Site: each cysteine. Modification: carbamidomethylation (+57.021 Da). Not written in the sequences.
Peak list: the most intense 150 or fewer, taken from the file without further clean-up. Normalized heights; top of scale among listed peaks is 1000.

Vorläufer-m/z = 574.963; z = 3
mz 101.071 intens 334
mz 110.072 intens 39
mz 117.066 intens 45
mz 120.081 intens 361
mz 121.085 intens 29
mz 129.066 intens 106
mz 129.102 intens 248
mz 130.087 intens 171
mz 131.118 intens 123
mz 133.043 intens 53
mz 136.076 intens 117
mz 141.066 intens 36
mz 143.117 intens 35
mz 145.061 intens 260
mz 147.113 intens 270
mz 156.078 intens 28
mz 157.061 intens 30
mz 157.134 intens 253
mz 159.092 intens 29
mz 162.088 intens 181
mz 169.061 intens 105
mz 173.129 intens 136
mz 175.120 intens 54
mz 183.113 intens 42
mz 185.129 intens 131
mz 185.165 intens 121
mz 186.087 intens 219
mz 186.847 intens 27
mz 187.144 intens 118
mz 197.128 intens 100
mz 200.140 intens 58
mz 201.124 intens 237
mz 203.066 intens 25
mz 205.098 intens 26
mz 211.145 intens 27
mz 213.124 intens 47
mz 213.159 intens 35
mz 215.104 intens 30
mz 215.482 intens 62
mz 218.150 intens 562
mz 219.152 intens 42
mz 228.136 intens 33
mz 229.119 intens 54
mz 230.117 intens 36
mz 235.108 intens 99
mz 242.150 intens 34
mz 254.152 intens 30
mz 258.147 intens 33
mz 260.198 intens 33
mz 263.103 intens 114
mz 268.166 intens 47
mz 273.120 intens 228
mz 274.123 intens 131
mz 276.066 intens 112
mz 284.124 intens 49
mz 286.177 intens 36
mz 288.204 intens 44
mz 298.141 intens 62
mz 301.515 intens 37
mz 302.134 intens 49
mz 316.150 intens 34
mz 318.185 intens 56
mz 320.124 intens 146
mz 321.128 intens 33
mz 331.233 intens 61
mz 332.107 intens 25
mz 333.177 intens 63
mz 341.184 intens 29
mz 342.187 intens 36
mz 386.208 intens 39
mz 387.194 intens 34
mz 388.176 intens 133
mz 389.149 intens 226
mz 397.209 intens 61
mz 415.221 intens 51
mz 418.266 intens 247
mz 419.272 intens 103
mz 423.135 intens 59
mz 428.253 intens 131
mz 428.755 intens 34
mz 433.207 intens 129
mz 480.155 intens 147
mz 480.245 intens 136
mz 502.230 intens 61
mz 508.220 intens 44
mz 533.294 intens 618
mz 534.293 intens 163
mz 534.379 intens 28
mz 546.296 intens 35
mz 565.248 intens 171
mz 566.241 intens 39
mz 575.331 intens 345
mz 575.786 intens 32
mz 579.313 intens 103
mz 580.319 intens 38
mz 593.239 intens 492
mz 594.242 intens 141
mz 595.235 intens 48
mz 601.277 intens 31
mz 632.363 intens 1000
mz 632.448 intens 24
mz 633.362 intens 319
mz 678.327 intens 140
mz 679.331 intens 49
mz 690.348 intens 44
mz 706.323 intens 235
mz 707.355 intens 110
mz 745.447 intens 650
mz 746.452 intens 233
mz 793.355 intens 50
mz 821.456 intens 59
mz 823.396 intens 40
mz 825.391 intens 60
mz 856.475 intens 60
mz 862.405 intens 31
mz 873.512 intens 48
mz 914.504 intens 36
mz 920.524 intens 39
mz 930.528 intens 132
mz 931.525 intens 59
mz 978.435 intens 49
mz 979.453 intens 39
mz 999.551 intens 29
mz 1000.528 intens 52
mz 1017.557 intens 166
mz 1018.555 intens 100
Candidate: LCDFGISGQLVDSIAK (98%)
Modifications: only the fixed ones | Calculated monoisotopic mass: 1721.8658 Da | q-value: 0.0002 | Order not shown by the fragments: L1-D3, F4-G5
Identified fragments:
imm Q 101.071
internal-SG-CO 117.066
imm F 120.081
imm F M+1 121.085
y1-H2O 129.102
y1-NH3 130.087
imm C(cam) 133.043
internal-SG 145.061
y1 147.113
internal-IA-CO 157.134
internal-IA 185.129
internal-LV-CO 185.165
internal-GQ 186.087
y2-H2O 200.140
y2-NH3 201.124
internal-DS 203.066
internal-FG 205.098
internal-LV 213.159
internal-VD 215.104
y2 218.150
y2 M+1 219.152
internal-DF-CO 235.108
internal-QL 242.150
y5-H2O^2 258.147
internal-DF 263.103
internal-SGQ 273.120
internal-CD 276.066
internal-VDS-H2O 284.124
internal-DSI-H2O 298.141
internal-VDS 302.134
internal-DSI 316.150
internal-DFG 320.124
internal-DFG M+1 321.128
y3 331.233
b3 389.149
internal-LVDS 415.221
y4 418.266
y4 M+1 419.272
internal-CDF 423.135
y8-H2O^2 428.253
y8-H2O^2 M+1 428.755
internal-DFGI 433.207
internal-CDFG 480.155
y5 533.294
y5 M+1 534.293
a5 565.248
b5 593.239
b5 M+1 594.242
y6 632.363
y6 M+1 633.362
a6 678.327
a6 M+1 679.331
b6 706.323
y7 745.447
y7 M+1 746.452
b7 793.355
y8-NH3 856.475
y8 873.512
y9 930.528
y9 M+1 931.525
b9 978.435
y10-H2O 999.551
y10-NH3 1000.528
y10 1017.557
y10 M+1 1018.555

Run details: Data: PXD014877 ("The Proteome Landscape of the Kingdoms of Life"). Recorded for this sample: organism: Gallus gallus; fraction: high-pH fraction 7. Protease used: trypsin. Spectra were recorded on Q Exactive using HCD fragmentation.